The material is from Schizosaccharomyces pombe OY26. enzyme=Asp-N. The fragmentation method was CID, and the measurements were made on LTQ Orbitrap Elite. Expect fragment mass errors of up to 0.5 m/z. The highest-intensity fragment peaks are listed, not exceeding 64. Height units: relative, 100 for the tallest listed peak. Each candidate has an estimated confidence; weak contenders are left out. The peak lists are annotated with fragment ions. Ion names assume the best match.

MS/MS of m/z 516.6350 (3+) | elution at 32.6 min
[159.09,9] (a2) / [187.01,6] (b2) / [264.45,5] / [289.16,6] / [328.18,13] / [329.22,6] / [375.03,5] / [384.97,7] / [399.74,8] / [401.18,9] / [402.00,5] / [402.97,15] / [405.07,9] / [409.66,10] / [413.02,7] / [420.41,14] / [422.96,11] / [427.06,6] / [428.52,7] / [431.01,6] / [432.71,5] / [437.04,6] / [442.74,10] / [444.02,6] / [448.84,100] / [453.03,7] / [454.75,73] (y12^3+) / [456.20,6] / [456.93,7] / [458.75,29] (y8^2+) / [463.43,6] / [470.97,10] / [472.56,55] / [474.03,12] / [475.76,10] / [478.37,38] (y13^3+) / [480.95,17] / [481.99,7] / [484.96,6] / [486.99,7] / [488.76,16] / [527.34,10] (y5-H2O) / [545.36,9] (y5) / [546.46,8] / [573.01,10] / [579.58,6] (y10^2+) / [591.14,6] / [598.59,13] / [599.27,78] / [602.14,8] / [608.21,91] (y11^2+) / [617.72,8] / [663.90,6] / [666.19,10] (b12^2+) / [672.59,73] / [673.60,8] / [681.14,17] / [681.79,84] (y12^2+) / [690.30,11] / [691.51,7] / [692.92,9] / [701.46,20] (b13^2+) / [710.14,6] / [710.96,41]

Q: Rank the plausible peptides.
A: DAFGNKIEKAKKAK (prob. 99%)

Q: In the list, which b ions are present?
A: b2, b12 and b13.